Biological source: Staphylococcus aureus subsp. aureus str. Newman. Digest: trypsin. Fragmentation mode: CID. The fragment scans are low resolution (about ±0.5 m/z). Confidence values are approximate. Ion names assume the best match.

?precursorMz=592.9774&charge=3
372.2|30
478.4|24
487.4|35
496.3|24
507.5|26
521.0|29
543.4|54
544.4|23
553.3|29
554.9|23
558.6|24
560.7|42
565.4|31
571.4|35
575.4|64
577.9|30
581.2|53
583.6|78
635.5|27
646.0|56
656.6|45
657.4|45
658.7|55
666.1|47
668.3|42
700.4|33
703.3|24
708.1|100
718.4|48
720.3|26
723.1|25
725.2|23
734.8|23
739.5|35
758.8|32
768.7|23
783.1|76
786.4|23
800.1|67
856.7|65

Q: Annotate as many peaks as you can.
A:
* 372.2 = y3
* 487.4 = y4
* 496.3 = y8^2
* 560.7 = y9^2
* 646.0 = b11^2
* 657.4 = b6
* 700.4 = y6
* 703.3 = b12^2
* 739.5 = y12^2
* 783.1 = y13^2
* 786.4 = b7

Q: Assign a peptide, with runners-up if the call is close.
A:
  VLSPLFEQYNVDPQK, secure, 99%

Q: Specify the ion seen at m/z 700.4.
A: Assignment for m/z 700.4: y6, i.e. the last 6 residues (NVDPQK), charge 1+.

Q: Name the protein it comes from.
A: Haloacid dehalogenase-like hydrolase (NWMN_0517, A0A0H3K6G3), residues 160 to 174.